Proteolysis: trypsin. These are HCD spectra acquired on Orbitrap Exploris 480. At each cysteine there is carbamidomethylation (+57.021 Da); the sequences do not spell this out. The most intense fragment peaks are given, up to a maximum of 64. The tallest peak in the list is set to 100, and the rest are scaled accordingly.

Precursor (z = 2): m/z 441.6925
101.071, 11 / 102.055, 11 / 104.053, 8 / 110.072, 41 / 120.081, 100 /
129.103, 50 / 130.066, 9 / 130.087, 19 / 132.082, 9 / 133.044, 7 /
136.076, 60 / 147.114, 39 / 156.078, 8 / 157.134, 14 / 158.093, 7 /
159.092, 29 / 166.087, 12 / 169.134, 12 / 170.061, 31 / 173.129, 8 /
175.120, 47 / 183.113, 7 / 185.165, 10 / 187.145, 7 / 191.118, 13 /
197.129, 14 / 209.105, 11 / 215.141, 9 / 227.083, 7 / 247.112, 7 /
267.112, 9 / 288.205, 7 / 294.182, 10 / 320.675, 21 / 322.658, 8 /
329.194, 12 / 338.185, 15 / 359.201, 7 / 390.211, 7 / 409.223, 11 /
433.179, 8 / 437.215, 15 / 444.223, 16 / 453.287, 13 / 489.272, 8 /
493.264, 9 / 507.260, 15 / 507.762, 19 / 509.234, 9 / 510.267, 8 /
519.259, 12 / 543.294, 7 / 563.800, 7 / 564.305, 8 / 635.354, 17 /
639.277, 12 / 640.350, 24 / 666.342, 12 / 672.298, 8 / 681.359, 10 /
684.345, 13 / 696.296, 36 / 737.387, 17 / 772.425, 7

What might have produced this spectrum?
1) WGSDFDR 0.90

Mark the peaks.
imm F (120.081); y1-NH3 (158.093); imm W (159.092); y1 (175.120); precursor-NH3^2+ (433.179); y3 (437.215); y5 (639.277); y6 (696.296)

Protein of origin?
Unconventional myosin-XVIIIa (Myo18a, A0A4Y5WWJ7), residues 2078 to 2084.

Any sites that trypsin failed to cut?
It has none.